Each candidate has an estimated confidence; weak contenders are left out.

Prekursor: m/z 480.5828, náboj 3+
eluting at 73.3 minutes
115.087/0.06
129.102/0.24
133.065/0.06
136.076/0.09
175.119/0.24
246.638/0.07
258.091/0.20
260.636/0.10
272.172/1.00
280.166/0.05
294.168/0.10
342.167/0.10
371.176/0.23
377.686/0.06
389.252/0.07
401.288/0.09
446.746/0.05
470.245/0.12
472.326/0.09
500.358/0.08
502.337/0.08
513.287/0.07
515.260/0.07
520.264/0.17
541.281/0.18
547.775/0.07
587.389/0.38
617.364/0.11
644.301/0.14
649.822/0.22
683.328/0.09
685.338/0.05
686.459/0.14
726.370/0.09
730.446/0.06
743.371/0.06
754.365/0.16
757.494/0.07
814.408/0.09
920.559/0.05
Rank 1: GVPC[Carbamidomethyl]LVAVEQDPR (almost certain, 99%)
Chemical formula: C61H102N18O20S
Monoisotopic mass: 1438.7238 Da
Bonds covered: 6 of 12
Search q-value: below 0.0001
Source protein: Ketol-acid reductoisomerase (NADP(+)) (ilvC, P9WKJ7)
Location: 147-159
Measured neutral mass: 1438.727 Da
Order not fixed by the main ion series: G1-V6, Q10-D11
Peak identities:
115.087/0.06 unassigned
129.102/0.24 a2
133.065/0.06 unassigned
136.076/0.09 unassigned
175.119/0.24 y1
246.638/0.07 unassigned
258.091/0.20 unassigned
260.636/0.10 unassigned
272.172/1.00 y2
280.166/0.05 unassigned
294.168/0.10 unassigned
342.167/0.10 unassigned
371.176/0.23 PC[Carbamidomethyl]L internal
377.686/0.06 unassigned
389.252/0.07 unassigned
401.288/0.09 unassigned
446.746/0.05 unassigned
470.245/0.12 VPC[Carbamidomethyl]L internal
472.326/0.09 unassigned
500.358/0.08 unassigned
502.337/0.08 unassigned
513.287/0.07 unassigned
515.260/0.07 y4
520.264/0.17 unassigned
541.281/0.18 PC[Carbamidomethyl]LVA internal
547.775/0.07 unassigned
587.389/0.38 unassigned
617.364/0.11 unassigned
644.301/0.14 y5
649.822/0.22 unassigned
683.328/0.09 unassigned
685.338/0.05 unassigned
686.459/0.14 unassigned
726.370/0.09 unassigned
730.446/0.06 unassigned
743.371/0.06 y6
754.365/0.16 unassigned
757.494/0.07 unassigned
814.408/0.09 y7
920.559/0.05 unassigned
Likely interfering peptide: RHPEYAVSVLLR [z=3] - 294.17 = b2, 401.29 = y3, 500.36 = y4, 520.26 = b4, 587.39 = y5, 683.33 = b5, 686.46 = y6, 754.37 = b6, 757.49 = y7, 920.56 = y8

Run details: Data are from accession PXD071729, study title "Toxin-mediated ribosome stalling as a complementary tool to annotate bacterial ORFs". Sample source (organism): Mycobacterium tuberculosis H37Rv. Protein cleavage by trypsin. Source instrument: Orbitrap Eclipse.